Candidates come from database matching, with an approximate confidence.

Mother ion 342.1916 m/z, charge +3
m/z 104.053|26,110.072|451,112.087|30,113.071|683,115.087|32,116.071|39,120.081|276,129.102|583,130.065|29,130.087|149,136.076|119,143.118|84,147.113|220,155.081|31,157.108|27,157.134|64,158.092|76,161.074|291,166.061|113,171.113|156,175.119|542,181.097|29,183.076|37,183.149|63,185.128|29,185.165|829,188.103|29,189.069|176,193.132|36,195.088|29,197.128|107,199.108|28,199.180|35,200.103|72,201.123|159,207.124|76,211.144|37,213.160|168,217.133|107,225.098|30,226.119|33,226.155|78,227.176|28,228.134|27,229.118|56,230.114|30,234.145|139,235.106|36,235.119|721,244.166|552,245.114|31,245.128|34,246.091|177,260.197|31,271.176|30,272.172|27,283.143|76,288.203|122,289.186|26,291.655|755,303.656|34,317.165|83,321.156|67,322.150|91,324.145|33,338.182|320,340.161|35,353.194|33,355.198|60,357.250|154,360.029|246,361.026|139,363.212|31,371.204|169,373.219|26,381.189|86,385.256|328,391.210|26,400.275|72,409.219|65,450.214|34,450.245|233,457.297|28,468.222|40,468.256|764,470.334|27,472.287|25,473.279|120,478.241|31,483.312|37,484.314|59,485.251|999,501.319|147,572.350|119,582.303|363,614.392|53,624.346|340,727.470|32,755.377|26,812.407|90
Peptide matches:
1) VIGMGVPHSK (confident, 99%)
Formula: C45H77N13O12S
Bonds covered: 6 of 9
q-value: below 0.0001
Protein: Mitochondrial outer membrane protein SLC25A46 (SLC25A46, Q96AG3)
Location: 247-256
Neutral mass: 1023.553 Da
Stretches of unproven order: V1-I2, G3-M4, G5-V6
Peak assignments: 147.113 = y1; 234.145 = y2; 371.204 = y3; 468.256 = y4; 624.346 = y6; 812.407 = y8; 213.160 = b2; 129.102 = y1-H2O; 130.087 = y1-NH3; 353.194 = y3-H2O; 450.245 = y4-H2O; 226.119 = y4-NH3++; 185.165 = a2; 246.091 = internal-GMG; 322.150 = internal-PHS; 391.210 = internal-GVPH; 104.053 = imm M; 110.072 = imm H

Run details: The proteins had been digested by trypsin. MS2 fragmentation method: HCD.